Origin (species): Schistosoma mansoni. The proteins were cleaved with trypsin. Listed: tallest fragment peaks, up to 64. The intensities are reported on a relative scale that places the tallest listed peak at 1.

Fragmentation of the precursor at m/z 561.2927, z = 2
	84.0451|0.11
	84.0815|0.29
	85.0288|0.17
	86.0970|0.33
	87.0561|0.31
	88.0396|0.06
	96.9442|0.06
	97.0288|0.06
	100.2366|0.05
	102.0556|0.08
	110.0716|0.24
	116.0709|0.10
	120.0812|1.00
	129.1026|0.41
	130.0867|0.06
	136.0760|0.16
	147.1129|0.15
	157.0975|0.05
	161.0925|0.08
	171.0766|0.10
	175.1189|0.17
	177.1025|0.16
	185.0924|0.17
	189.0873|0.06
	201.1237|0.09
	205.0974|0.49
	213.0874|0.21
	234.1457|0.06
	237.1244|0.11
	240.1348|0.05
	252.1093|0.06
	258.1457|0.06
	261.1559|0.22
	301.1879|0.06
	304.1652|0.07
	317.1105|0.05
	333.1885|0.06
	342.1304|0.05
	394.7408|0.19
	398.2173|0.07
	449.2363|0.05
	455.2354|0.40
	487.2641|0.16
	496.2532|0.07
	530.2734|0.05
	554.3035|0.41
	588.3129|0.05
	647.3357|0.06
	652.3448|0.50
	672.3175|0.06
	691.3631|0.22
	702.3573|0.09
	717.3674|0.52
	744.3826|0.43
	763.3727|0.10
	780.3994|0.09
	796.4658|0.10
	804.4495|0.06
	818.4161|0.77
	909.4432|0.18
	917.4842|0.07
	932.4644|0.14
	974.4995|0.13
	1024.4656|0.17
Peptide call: FGVTYVGHNK
ID confidence: 0.99
Modified residues: none
Calculated mass: 1120.5665 Da
Explained intensity: 56%
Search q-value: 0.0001
Source protein: Putative mitochondrial import receptor subunit tom40 (G4VRE1)
Protein positions: 83-92
Protein's organism: Schistosoma mansoni
Neutral mass: 1120.571 Da
Stretches of unproven order: none
Fragment matches:
ion	m/z
K-NH3 immonium	84.08
N immonium	87.06
H immonium	110.07
F immonium	120.08
y1-H2O	129.10
y1-NH3	130.09
Y immonium	136.08
y1	147.11
internal-GV	157.10
a2	177.10
internal-VT	201.12
b2	205.10
internal-GVT-H2O	240.13
internal-HN	252.11
internal-GVT	258.15
y2	261.16
b3	304.17
y3	398.22
y4	455.24
y5	554.30
y6	717.37
y7	818.42
y8	917.48
y9	974.50